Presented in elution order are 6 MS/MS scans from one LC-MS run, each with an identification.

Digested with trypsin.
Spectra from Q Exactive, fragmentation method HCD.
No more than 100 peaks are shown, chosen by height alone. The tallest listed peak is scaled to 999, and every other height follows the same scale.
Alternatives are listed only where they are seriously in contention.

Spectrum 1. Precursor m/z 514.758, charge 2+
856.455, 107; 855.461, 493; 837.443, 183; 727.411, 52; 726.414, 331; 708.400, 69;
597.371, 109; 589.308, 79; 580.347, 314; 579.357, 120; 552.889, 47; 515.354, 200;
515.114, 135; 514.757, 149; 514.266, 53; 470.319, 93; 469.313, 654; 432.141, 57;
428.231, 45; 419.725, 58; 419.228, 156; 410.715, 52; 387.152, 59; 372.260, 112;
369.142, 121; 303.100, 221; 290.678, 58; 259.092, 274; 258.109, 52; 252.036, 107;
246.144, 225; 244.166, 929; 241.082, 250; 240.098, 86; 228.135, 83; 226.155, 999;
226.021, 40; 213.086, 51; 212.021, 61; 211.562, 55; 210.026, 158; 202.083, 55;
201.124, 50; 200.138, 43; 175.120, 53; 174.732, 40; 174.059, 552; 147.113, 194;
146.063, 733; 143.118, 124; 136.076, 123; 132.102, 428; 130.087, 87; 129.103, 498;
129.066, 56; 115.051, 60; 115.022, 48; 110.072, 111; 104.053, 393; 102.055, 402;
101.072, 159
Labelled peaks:
226.155: y2-H2O+
244.166: y2+
146.063: a1+
469.313: y4+
174.059: b1+
129.103: y1-H2O+
855.461: y7+
102.055: immonium E
104.053: immonium M
726.414: y6+
580.347: y5-NH3+
259.092: int(EE)
241.082: int(EE-H2O)
303.100: b2+
147.113: y1+
837.443: y7-H2O+
101.072: immonium Q
419.228: y7-H2O++
514.757: parent++
369.142: int(EEQ-H2O)
372.260: y3+
597.371: y5+
470.319: y4+ isotope
130.087: y1-NH3+
240.098: int(EQ-H2O)
708.400: y6-H2O+
387.152: int(EEQ)
290.678: y5-NH3++
432.141: b3+
727.411: y6+ isotope
258.109: int(EQ)
428.231: y7++
Potential peptides: {"[Acetyl]-MEEQPKPK": 0.99}

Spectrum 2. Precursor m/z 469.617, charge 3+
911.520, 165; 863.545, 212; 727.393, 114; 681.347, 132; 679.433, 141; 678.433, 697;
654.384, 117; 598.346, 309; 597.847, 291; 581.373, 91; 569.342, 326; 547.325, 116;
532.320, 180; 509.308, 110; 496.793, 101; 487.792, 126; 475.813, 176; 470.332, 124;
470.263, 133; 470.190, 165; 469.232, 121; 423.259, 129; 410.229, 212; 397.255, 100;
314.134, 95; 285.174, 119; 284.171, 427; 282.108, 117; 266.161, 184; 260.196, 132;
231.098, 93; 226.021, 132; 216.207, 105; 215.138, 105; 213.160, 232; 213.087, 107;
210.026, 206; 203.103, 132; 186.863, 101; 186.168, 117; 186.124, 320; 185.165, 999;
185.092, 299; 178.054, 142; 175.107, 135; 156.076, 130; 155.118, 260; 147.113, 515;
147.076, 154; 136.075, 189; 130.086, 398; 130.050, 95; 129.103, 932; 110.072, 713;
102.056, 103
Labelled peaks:
185.165: a2+
129.103: y1-H2O+
110.072: immonium H
678.433: y6+
147.113: y1+
284.171: y2+
130.086: y1-NH3+
186.124: int(GK)
598.346: y11++ isotope
185.092: int(TT-H2O)
597.847: y11++
213.160: b2+
863.545: y8+
266.161: y2-H2O+
532.320: int(PALIH)
679.433: y6+ isotope
175.107: int(TT-CO)
203.103: int(TT)
487.792: y9-H2O++
285.174: y2+ isotope
654.384: y12++
186.168: a2+ isotope
547.325: y10++
213.087: int(TE-H2O)
215.138: int(LT)
102.056: immonium E
496.793: y9++
397.255: y3+
231.098: int(TE)
581.373: y5+
Potential peptides: {"VLTTEGKPALIHK": 0.99}

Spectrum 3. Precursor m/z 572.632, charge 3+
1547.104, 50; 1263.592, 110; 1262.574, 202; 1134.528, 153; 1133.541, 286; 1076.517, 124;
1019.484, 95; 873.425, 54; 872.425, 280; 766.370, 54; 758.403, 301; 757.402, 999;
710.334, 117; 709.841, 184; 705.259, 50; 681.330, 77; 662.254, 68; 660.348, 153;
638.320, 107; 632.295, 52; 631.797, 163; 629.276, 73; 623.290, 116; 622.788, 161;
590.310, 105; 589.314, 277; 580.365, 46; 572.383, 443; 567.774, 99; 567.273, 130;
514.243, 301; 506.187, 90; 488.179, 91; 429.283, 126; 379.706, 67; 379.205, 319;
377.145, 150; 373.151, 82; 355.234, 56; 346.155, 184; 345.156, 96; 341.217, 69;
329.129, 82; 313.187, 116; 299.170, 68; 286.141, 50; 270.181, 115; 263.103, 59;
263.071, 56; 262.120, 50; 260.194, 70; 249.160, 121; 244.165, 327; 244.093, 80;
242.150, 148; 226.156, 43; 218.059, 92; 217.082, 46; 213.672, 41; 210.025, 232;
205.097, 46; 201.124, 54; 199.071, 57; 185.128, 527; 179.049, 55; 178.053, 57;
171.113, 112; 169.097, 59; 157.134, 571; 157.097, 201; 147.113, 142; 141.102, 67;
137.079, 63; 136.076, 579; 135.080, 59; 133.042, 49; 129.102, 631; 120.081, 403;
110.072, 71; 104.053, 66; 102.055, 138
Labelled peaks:
757.402: y7+
129.102: y1-H2O+
157.134: a2+
185.128: b2+
120.081: immonium F
244.165: y2+
379.205: y7++
514.243: int(PAC[Carbamidomethyl]GK)
758.403: y7+ isotope
1133.541: y11+
872.425: y8+
589.314: y5+
1262.574: y12+
157.097: int(GV)
709.841: y14++
346.155: int(C[Carbamidomethyl]GK)
631.797: y12++
622.788: y12-H2O++
660.348: y6+
377.145: int(GGFD)
242.150: int(AIG)
147.113: y1+
102.055: immonium E
567.273: y11++
429.283: y4+
1076.517: y10+
623.290: y12-H2O++ isotope
270.181: int(IGV)
171.113: int(IG)
567.774: y11++ isotope
218.059: int(C[Carbamidomethyl]G)
329.129: int(PAC[Carbamidomethyl])
244.093: int(EGG)
681.330: y13++
341.217: int(AIGV)
141.102: int(PA-CO)
379.706: y7++ isotope
263.103: int(FD)
169.097: int(PA)
355.234: b4+
873.425: y8+ isotope
632.295: y12++ isotope
286.141: int(GVE)
262.120: int(GGF)
133.042: immonium C(cam)
205.097: int(GF)
226.156: y2-H2O+
Potential peptides: {"LAIGVEGGFDPAC[Carbamidomethyl]GKPK": 0.99}

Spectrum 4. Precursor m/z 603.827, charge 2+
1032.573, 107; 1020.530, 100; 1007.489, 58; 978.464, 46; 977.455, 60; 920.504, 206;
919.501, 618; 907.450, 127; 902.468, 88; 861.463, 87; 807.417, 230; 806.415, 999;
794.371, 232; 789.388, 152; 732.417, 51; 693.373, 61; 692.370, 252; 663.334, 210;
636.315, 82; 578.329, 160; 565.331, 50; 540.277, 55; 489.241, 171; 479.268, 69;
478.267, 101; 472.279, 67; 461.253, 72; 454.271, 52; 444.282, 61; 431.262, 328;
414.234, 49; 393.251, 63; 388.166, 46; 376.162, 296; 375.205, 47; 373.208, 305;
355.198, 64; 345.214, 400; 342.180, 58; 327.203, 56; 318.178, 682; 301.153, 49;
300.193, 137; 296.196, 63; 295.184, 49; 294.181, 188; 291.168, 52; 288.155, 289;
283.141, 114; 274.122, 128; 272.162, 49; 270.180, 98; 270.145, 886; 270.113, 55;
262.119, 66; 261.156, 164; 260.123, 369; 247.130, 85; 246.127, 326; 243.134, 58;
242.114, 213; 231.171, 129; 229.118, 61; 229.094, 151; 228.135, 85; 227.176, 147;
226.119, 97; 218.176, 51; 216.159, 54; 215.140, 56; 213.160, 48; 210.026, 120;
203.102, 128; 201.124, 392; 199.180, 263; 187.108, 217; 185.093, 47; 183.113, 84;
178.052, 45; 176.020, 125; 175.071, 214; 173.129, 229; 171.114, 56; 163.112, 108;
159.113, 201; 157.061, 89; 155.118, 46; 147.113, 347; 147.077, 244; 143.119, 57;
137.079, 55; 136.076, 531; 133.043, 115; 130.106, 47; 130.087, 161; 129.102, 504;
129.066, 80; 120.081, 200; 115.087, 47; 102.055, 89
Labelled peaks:
806.415: y7+
270.145: b3-H2O+
318.178: y3+
919.501: y8+
129.102: y1-H2O+
147.113: y1+
431.262: y4+
376.162: int(NNF)
288.155: b3+
692.370: y6+
147.077: a2+
807.417: y7+ isotope
175.071: b2+
920.504: y8+ isotope
120.081: immonium F
261.156: y2+
130.087: y1-NH3+
578.329: y5+
789.388: y7-NH3+
157.061: b2-H2O+
902.468: y8-NH3+
693.373: y6+ isotope
342.180: int(LNN)
414.234: y4-NH3+
301.153: y3-NH3+
375.205: int(NFI)
130.106: y1-H2O+ isotope
Potential peptides: {"SSLLNNFIGNK": 0.99}

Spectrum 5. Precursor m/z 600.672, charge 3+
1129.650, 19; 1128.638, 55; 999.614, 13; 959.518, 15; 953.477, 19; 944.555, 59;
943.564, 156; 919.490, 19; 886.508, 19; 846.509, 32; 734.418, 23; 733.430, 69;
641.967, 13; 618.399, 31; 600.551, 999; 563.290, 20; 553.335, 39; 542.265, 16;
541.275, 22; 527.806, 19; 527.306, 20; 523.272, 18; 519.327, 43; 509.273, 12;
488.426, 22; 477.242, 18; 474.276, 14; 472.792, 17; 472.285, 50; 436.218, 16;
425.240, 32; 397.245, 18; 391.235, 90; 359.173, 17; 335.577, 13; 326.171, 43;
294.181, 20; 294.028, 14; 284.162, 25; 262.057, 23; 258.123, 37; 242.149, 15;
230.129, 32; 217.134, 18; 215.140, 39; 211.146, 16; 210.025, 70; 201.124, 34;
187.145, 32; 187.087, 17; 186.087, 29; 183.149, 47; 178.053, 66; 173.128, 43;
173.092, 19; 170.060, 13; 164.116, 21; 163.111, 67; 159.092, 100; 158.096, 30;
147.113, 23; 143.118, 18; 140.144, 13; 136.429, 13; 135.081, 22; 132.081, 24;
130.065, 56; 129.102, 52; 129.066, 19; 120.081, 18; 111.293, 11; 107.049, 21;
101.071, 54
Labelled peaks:
943.564: y8+
159.092: immonium W
391.235: y3+
733.430: y6+
1128.638: y10+
101.071: immonium Q
129.102: y1-H2O+
472.285: y8++
326.171: int(PID)
519.327: y4+
553.335: int(PIDVK)
258.123: b2+
230.129: a2+
425.240: int(PIDV)
846.509: y7+
618.399: y5+
147.113: y1+
541.275: b5-H2O+
294.181: y2+
527.306: y9-H2O++
1129.650: y10+ isotope
527.806: y9-H2O++ isotope
120.081: immonium F
359.173: b3+
Potential peptides: {"WATLSIGQPIDVKPFK": 0.99}

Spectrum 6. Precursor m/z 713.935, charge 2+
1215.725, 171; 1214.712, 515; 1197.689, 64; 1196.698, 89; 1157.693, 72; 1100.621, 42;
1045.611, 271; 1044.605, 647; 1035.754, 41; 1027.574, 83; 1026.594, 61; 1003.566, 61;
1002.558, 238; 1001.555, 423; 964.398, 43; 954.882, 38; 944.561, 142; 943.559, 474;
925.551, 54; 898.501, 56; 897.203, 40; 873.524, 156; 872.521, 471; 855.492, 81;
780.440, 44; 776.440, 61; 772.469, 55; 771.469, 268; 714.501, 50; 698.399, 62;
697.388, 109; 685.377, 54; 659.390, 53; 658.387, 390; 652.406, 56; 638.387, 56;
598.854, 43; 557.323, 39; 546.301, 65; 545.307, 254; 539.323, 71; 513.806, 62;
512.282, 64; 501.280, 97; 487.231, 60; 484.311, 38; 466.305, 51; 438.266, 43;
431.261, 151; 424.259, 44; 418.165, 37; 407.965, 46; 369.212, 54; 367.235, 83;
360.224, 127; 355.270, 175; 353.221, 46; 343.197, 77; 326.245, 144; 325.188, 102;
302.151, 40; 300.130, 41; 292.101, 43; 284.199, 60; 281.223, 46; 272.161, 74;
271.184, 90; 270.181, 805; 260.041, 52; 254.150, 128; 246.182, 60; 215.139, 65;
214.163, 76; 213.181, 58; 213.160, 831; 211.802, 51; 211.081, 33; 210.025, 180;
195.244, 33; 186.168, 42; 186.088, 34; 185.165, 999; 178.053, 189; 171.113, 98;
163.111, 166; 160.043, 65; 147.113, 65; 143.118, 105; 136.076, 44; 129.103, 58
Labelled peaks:
185.165: a2+
213.160: b2+
270.181: b3+
1044.605: y10+
1214.712: y12+
943.559: y9+
872.521: y8+
658.387: y6+
1045.611: y10+ isotope
771.469: y7+
545.307: y5+
1215.725: y12+ isotope
873.524: y8+ isotope
431.261: y4+
944.561: y9+ isotope
254.150: int(GLT-H2O)
360.224: y3+
143.118: int(LG-CO)
171.113: int(LG)
271.184: b3+ isotope
1196.698: y12-H2O+
1027.574: y10-NH3+
855.492: y8-NH3+
343.197: y3-NH3+
214.163: b2+ isotope
272.161: int(GLT)
1157.693: y11+
147.113: y1+
215.139: int(LT)
513.806: y10-H2O++
1026.594: y10-H2O+
246.182: y2+
284.199: int(LGL)
129.103: y1-H2O+
638.387: b7-H2O+
772.469: y7+ isotope
925.551: y9-H2O+
659.390: y6+ isotope
466.305: b5-H2O+
598.854: y12-H2O++
186.168: a2+ isotope
300.130: int(NAN)
484.311: b5+
186.088: int(NA)
Potential peptides: {"VLGLTATLLNANVK": 0.99}